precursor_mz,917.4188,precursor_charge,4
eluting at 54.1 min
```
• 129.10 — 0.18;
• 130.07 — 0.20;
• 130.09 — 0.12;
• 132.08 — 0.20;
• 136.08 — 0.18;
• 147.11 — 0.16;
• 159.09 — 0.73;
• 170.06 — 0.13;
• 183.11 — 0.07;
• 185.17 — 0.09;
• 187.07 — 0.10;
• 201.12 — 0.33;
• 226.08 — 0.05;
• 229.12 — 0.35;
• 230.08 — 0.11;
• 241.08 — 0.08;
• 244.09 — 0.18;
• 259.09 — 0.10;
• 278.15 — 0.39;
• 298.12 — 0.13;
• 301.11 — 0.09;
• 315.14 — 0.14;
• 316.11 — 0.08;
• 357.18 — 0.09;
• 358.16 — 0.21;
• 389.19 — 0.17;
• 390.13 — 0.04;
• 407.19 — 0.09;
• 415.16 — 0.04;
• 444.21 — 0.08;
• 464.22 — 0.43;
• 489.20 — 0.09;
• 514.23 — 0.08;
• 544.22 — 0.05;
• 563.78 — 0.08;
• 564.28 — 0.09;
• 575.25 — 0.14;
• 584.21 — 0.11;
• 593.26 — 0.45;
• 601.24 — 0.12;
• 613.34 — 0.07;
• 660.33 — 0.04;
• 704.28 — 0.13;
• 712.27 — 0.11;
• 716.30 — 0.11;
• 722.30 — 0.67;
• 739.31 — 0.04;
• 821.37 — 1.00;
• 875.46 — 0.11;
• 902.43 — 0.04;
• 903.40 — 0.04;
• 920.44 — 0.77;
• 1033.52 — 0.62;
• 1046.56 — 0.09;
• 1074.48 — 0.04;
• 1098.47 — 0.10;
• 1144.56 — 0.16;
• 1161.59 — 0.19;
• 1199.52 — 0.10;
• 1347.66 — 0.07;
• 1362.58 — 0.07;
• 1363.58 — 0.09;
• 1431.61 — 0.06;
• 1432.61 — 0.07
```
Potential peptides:
- VEEMVQNHMTYSLQDVGGDANWQLVVEEGEMK selected as M+1 (0.90)
Calculated mass: 3664.6484 Da
Cleavages seen: 18 of 31
Organism: Homo sapiens
Neutral mass: 3665.646 Da (M+1 peak)
Order taken from the database: V1-E2, V5-M9, S12-D15, V16-N21
Fragment ions: y7 821.37, y8 920.44, immonium W 159.09, y6 722.30, y9 1033.52, y5 593.26, y4 464.22, y2 278.15, b2 229.12, a2 201.12, b3 358.16, y10 1161.59, immonium Y 136.08, y1-H2O 129.10, int QD 244.09, y3-H2O 389.19, y10-NH3 1144.56, y1 147.11, int WQ 315.14, y5-H2O 575.25, y1-NH3 130.09, b12-H2O++ 716.30, int GGD 230.08, int DA 187.07, b9 1098.47, b10 1199.52, int EE 259.09, int LQD 357.18, int DAN 301.11, b4 489.20, y3 407.19, b11 isotope 1363.58, int SLQD 444.21, int EE-H2O 241.08, int EEG 316.11, y11 1347.66, b12-H2O isotope 1432.61, b11 1362.58, b12-H2O 1431.61, int EEM 390.13, b15++ 903.40, y8-H2O 902.43

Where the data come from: The material is from Homo sapiens. Fragmentation: HCD.